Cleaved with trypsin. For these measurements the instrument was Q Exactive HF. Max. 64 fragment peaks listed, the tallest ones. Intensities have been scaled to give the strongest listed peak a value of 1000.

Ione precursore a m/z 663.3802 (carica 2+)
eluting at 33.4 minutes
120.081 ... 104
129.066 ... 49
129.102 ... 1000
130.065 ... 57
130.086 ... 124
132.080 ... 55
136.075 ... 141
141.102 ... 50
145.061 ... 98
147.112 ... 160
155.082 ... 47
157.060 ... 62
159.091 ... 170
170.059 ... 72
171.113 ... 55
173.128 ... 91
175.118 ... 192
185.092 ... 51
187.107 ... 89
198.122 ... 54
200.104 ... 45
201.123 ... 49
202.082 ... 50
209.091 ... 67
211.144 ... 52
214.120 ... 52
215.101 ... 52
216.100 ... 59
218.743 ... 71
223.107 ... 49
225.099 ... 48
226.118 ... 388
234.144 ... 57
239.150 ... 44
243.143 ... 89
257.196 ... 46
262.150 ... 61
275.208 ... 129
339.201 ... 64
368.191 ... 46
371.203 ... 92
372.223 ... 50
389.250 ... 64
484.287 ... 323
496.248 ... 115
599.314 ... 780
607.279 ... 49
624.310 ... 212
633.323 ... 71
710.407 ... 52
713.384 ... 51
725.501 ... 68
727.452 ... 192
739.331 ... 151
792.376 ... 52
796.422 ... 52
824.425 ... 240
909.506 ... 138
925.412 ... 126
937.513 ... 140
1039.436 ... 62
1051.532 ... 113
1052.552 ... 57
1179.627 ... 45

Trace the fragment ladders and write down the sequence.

The neutral mass calculated from the precursor m/z 663.3802 and charge 2+ is 1324.746 Da.

y series read C-terminus first; origin at water plus a proton (19.018):
y1 147.112: +128.094 = K
y2 275.208: +128.096 = K
y3 389.250: +114.042 = N
Between the last y ion and the whole peptide (MH+): 936.50 = unidentified residues

b ladder (N-terminus first), start = proton (1.007):
b2 215.101: +214.094 = a gap, perhaps D + V
b3 371.203: +156.102 = R
b4 484.287: +113.084 = L/I
b5 599.314: +115.027 = D
b7 824.425: +225.111 = a gap, perhaps P + Q
b8 937.513: +113.088 = L/I
Last b ion to whole peptide (MH+, less water): 370.23 = unidentified residues

So far the sequence reads (214.094 Da)RLD(225.111 Da)LNKK, with masses in place of the unread parts. Any L could be I.

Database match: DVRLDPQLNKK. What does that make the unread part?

214.094 Da is DV, whose residues add up to 214.095.
225.111 Da is PQ, whose residues add up to 225.111.
Calculated mass 1324.746 Da; observed 1324.746 Da.

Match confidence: 0.99
Explained peaks:
y1	147.112
y2	275.208
y3	389.250
b2	215.101
b3	371.203
b4	484.287
b5	599.314
b7	824.425
b8	937.513
y1-H2O	129.102
y1-NH3	130.086
y2-H2O	257.196
y3-NH3	372.223
a2	187.107
PQL internal	339.201